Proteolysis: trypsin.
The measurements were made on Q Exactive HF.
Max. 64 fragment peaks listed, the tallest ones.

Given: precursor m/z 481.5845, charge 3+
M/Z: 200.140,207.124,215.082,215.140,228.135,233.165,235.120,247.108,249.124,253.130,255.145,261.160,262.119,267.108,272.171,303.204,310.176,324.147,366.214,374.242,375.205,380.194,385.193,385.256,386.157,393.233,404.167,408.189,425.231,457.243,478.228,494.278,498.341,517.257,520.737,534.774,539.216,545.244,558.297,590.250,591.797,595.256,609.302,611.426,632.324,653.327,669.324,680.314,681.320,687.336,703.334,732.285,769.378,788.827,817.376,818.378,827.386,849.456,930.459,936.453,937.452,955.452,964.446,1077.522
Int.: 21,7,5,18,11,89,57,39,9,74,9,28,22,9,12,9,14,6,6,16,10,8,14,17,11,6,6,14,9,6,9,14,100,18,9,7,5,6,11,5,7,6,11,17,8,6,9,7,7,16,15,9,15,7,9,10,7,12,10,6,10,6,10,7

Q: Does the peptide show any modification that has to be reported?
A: No.

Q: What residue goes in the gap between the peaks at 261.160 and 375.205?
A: With a residue mass of 114.043, asparagine (N) matches the gap of 114.045.

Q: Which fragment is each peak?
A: 253.130 y_2+, 366.214 y_3+, 632.324 y_5+, 769.378 y_6+, 385.193 y_6++, 955.452 y_7+, 478.228 y_7++, 534.774 y_8++, 591.797 y_9++, 261.160 b_2+, 375.205 b_3+, 1077.522 b_8+, 235.120 y_2-H2O+, 937.452 y_7-H2O+, 233.165 a_2+, 380.194 int. EHL, 386.157 int. HEH-H2O, 404.167 int. HEH, 590.250 int. WHEH

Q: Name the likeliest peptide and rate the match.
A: LFNLWHEHLPH - very strong, 99%

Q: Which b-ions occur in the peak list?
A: b2, b3 and b8.

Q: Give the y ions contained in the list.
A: y2, y3, y5, y6, y7, y8 and y9.